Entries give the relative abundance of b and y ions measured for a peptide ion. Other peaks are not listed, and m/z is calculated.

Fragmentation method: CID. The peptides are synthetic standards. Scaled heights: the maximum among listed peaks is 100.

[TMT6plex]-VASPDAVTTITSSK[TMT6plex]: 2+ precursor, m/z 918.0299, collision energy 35
329.239,25.00 [b1] 376.276,11.00 [y1] 400.276,30.00 [b2] 463.308,14.00 [y2] 487.308,54.00 [b3] 550.340,18.99 [y3] 584.361,1.00 [b4] 651.387,49.00 [y4] 699.387,91.02 [b5] 764.472,18.01 [y5]
770.425,25.00 [b6] 865.519,23.00 [y6] 869.493,35.01 [b7] 966.567,54.98 [y7] 970.541,11.00 [b8] 1065.635,14.00 [y8] 1071.588,9.00 [b9] 1136.672,100.00 [y9] 1184.672,13.00 [b10] 1251.699,4.00 [y10]
1285.720,8.00 [b11] 1348.752,79.00 [y11] 1372.752,3.00 [b12] 1435.784,33.01 [y12] 1459.784,5.00 [b13] 1506.821,47.00 [y13]

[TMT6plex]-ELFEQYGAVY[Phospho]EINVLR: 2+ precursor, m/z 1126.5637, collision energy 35
359.213,15.00 [b1] 387.271,3.00 [y3] 472.297,23.00 [b2] 501.314,8.00 [y4] 543.273,2.00 [y8 2+] 578.792,1.00 [y9 2+] 607.302,5.00 [y10 2+] 614.398,23.00 [y5] 619.365,31.01 [b3] 688.834,7.00 [y11 2+]
743.441,10.00 [y6] 748.408,49.00 [b4] 752.863,4.00 [y12 2+] 817.385,4.00 [y13 2+] 876.466,52.00 [b5] 890.919,14.00 [y14 2+] 947.461,8.00 [y15 2+] 986.471,37.99 [y7] 1039.530,54.98 [b6] 1085.539,56.01 [y8]
1096.551,100.00 [b7] 1156.576,17.00 [y9] 1167.588,33.01 [b8] 1213.598,50.98 [y10] 1266.657,35.01 [b9] 1376.661,28.00 [y11] 1504.720,6.00 [y12] 1509.686,14.00 [b10] 1633.762,13.00 [y13] 1638.729,11.00 [b11]
1751.813,8.00 [b12] 1780.831,15.00 [y14] 1865.856,3.00 [b13] 1893.915,12.00 [y15] 1964.924,4.00 [b14]

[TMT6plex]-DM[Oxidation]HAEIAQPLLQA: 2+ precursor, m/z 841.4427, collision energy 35
331.198,3.00 [y3] 345.197,3.00 [b1] 471.731,7.00 [b6 2+] 507.250,10.00 [b7 2+] 541.334,41.99 [y5] 571.279,66.02 [b8 2+] 619.805,15.00 [b9 2+] 629.291,3.00 [b3] 669.393,7.00 [y6] 676.348,52.98 [b10 2+]
700.329,4.00 [b4] 732.890,35.01 [b11 2+] 740.430,3.00 [y7] 796.919,36.01 [b12 2+] 829.371,3.00 [b5] 853.514,1.00 [y8] 942.455,18.01 [b6] 982.557,1.00 [y9] 1013.492,25.00 [b7] 1141.551,100.00 [b8]
1337.688,2.00 [y12] 1351.688,5.00 [b10] 1464.772,6.00 [b11]

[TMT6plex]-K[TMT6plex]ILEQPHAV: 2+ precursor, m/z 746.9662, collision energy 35
326.182,3.00 [y3] 423.235,11.00 [y4] 471.823,3.00 [b4 2+] 535.852,24.00 [b5 2+] 551.294,2.00 [y5] 584.379,10.00 [b6 2+] 587.428,4.00 [b1] 652.908,100.00 [b7 2+] 680.336,3.00 [y6] 688.427,81.98 [b8 2+]
700.512,4.00 [b2] 793.420,1.00 [y7] 813.596,5.00 [b3] 906.504,2.00 [y8] 942.639,18.99 [b4] 1070.697,38.99 [b5]

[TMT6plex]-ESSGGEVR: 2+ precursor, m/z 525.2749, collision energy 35
175.119,26.00 [y1] 230.629,8.00 [y4 2+] 274.187,68.99 [y2] 359.213,4.00 [b1] 403.230,5.00 [y3] 446.245,9.00 [b2] 460.251,11.00 [y4] 517.273,11.00 [y5] 590.298,5.00 [b4] 604.305,7.00 [y6]
647.320,12.00 [b5] 691.337,14.00 [y7] 776.362,100.00 [b6] 875.431,29.00 [b7]

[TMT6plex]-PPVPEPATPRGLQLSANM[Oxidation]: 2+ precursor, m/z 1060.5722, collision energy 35
523.344,85.69 [b3] 721.422,14.28 [b12 2+] 749.440,85.69 [b5] 750.877,14.28 [y14 2+] 841.993,28.56 [b14 2+] 885.509,28.56 [b15 2+] 917.529,14.28 [b7] 921.028,42.85 [b16 2+] 978.049,57.13 [b17 2+] 1005.515,28.56 [y9]
1018.577,42.85 [b8] 1102.567,14.28 [y10] 1371.705,71.44 [y13] 1597.800,100.00 [y15] 1793.921,14.28 [y17]

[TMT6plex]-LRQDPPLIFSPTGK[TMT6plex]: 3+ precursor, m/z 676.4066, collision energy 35
250.181,3.00 [b2 2+] 314.211,2.00 [b3 2+] 316.202,9.00 [y4 2+] 343.254,1.00 [b1] 359.718,3.00 [y5 2+] 371.724,100.00 [b4 2+] 376.276,2.00 [y1] 433.297,5.00 [y2] 468.777,1.00 [b6 2+] 499.355,1.00 [b2]
525.319,6.00 [b7 2+] 534.345,6.00 [y3] 581.861,16.00 [b8 2+] 631.398,29.00 [y4] 643.390,66.02 [y10 2+] 655.395,25.00 [b9 2+] 698.911,32.01 [b10 2+] 718.430,10.00 [y5] 742.441,38.99 [b4] 797.961,2.00 [b12 2+]
865.498,8.00 [y6] 936.546,3.00 [b6] 978.582,2.00 [y7] 1162.715,2.00 [b8] 1285.772,26.00 [y10] 1309.783,2.00 [b9] 1396.815,2.00 [b10]

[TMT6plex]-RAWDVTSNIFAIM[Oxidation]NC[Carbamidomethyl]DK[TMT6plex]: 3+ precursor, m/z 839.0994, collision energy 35
376.276,21.06 [y1] 379.711,10.53 [b4 2+] 383.192,1.32 [y4 2+] 457.308,6.58 [b2] 479.769,1.32 [b6 2+] 491.303,9.21 [y2] 513.252,3.95 [y6 2+] 523.285,3.95 [b7 2+] 548.770,2.63 [y7 2+] 580.307,30.27 [b8 2+]
622.304,7.89 [y8 2+] 636.849,23.68 [b9 2+] 643.388,1.32 [b3] 651.333,15.78 [y3] 678.846,3.95 [y9 2+] 710.383,40.80 [b10 2+] 745.901,100.00 [b11 2+] 758.415,5.26 [b4] 765.376,32.89 [y4] 779.384,7.89 [y11 2+]
802.443,73.68 [b12 2+] 857.483,1.32 [b5] 875.961,28.96 [b13 2+] 879.442,2.63 [y13 2+] 912.412,28.96 [y5] 932.982,17.10 [b14 2+] 936.955,2.63 [y14 2+] 1012.998,11.84 [b15 2+] 1025.496,13.16 [y6] 1029.995,3.95 [y15 2+]
1070.511,26.32 [b16 2+] 1096.533,13.16 [y7] 1159.606,5.26 [b8] 1243.601,10.53 [y8] 1272.690,5.26 [b9] 1356.685,1.32 [y9] 1419.758,5.26 [b10] 1490.795,6.58 [b11] 1603.879,2.63 [b12] 1757.876,2.63 [y13]

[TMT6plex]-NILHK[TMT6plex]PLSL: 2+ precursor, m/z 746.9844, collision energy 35
344.213,16.66 [b1] 429.271,12.50 [y4] 457.297,20.84 [b2] 518.839,16.66 [y7 2+] 532.853,100.00 [b5 2+] 570.381,25.00 [b3] 637.921,20.84 [b7 2+] 681.437,16.66 [b8 2+] 707.440,16.66 [b4] 786.529,16.66 [y5]
923.588,20.84 [y6] 1036.672,16.66 [y7] 1064.698,8.33 [b5]

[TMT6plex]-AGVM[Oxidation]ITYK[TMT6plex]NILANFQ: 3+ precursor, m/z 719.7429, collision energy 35
294.145,8.47 [y2] 408.188,6.78 [y3] 479.225,11.87 [y4] 588.851,3.39 [y8 2+] 592.309,13.57 [y5] 604.333,3.39 [b4] 670.382,40.69 [y9 2+] 705.393,13.57 [y6] 726.918,5.09 [b9 2+] 783.460,54.26 [b10 2+]
818.464,1.70 [b6] 819.436,8.47 [y7] 840.002,100.00 [b11 2+] 875.521,81.37 [b12 2+] 932.542,57.66 [b13 2+] 1006.076,66.10 [b14 2+]

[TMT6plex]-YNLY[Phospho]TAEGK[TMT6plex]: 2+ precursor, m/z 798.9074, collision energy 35
376.276,20.00 [y1] 393.234,36.01 [b1] 433.297,100.00 [y2] 507.276,56.01 [b2] 562.340,26.00 [y3] 602.794,3.00 [y8 2+] 620.361,29.00 [b3] 633.377,21.00 [y4] 734.425,38.99 [y5] 863.390,18.99 [b4]
964.438,16.00 [b5] 977.454,36.01 [y6] 1035.475,26.00 [b6] 1090.538,60.01 [y7] 1164.518,100.00 [b7] 1204.581,58.98 [y8] 1221.539,17.00 [b8]

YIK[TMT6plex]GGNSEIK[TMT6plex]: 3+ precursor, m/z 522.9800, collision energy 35
188.642,1.00 [y1 2+] 245.184,2.00 [y2 2+] 277.155,6.00 [b2] 317.710,3.00 [b3 2+] 346.221,1.00 [b4 2+] 353.221,3.00 [y4 2+] 374.731,9.00 [b5 2+] 376.276,85.99 [y1] 410.242,7.00 [y5 2+] 431.753,15.00 [b6 2+]
438.753,2.00 [y6 2+] 467.264,6.00 [y7 2+] 475.269,16.00 [b7 2+] 489.360,100.00 [y2] 539.790,28.00 [b8 2+] 596.332,20.00 [b9 2+] 618.402,35.01 [y3] 634.413,15.00 [b3] 645.893,79.00 [y8 2+] 691.434,4.00 [b4]
702.435,1.00 [y9 2+] 705.434,35.01 [y4] 748.456,11.00 [b5] 819.477,6.00 [y5] 862.498,4.00 [b6] 876.499,2.00 [y6] 933.520,1.00 [y7] 949.530,2.00 [b7]

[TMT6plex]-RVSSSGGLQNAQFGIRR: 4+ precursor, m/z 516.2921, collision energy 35
175.119,10.00 [y1] 193.639,2.00 [b1 2+] 243.174,2.00 [b2 2+] 251.166,2.00 [y4 2+] 286.690,4.00 [b3 2+] 324.701,7.00 [y5 2+] 330.206,3.00 [b4 2+] 331.220,2.00 [y2] 373.722,3.00 [b5 2+] 386.271,1.00 [b1]
388.730,5.00 [y6 2+] 401.563,1.00 [y10 3+] 402.232,3.00 [b6 2+] 424.248,13.00 [y7 2+] 430.743,25.00 [b7 2+] 439.578,15.00 [y12 3+] 444.304,3.00 [y3] 468.588,6.00 [y13 3+] 481.270,13.00 [y8 2+] 485.340,9.00 [b2]
487.285,38.99 [b8 2+] 497.599,6.00 [y14 3+] 501.326,21.00 [y4] 526.610,1.00 [y15 3+] 545.299,23.00 [y9 2+] 551.314,42.99 [b9 2+] 572.372,2.00 [b3] 601.841,11.00 [y10 2+] 608.336,47.00 [b10 2+] 630.352,100.00 [y11 2+]
643.854,18.99 [b11 2+] 648.394,13.00 [y5] 659.404,22.00 [b4] 702.379,21.00 [y13 2+] 707.884,27.00 [b12 2+] 746.436,10.00 [b5] 776.453,4.00 [y6] 781.418,2.00 [b13 2+] 789.411,6.00 [y15 2+] 809.929,5.00 [b14 2+]
838.945,3.00 [y16 2+] 860.479,3.00 [b7] 866.471,3.00 [b15 2+] 944.521,1.00 [b16 2+] 973.563,2.00 [b8]

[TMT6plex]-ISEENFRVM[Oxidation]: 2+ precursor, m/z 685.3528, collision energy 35
343.254,18.18 [b1] 553.296,100.00 [b7 2+] 559.329,27.27 [b3] 602.830,36.35 [b8 2+] 688.371,9.09 [b4] 802.414,18.18 [b5] 811.377,18.18 [y6] 949.483,9.09 [b6] 1027.451,36.35 [y8]